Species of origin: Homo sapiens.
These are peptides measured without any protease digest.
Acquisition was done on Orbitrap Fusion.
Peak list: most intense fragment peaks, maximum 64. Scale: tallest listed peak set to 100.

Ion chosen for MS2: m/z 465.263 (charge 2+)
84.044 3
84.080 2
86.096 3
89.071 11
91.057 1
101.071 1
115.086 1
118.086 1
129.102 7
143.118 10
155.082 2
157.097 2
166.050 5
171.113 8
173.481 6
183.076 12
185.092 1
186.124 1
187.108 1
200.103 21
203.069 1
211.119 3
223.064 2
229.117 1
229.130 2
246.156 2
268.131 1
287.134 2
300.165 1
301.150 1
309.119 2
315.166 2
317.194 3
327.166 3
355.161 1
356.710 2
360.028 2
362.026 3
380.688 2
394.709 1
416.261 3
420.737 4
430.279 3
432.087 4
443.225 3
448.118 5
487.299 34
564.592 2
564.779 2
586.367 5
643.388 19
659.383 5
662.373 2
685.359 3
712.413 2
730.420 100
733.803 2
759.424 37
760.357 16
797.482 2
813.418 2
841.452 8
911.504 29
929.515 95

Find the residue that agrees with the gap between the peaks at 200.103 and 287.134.
Here the gap is 87.031, a match for serine (S) with its residue mass of 87.032.

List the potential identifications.
AQSGVGLARA
Match probability: 0.99
Alternative assignments: none

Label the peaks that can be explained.
y8 (730.42), precursor (929.52), y5 (487.30), b2 (200.10), y7 (643.39), b2-NH3 (183.08), internal-GL-CO (143.12), y9-NH3 (841.45), internal-GL (171.11), internal-GV-CO (129.10), y6 (586.37), b9^2+ (420.74), b5 (443.23), imm. Q-NH3 (84.04), imm. L/I (86.10), y3 (317.19), y4 (430.28), y2-NH3 (229.13), b3 (287.13), y8-H2O (712.41), y2 (246.16), internal-GV (157.10), y8-H2O^2+ (356.71), imm. Q (101.07), y3-NH3 (300.17), internal-SGVG (301.15)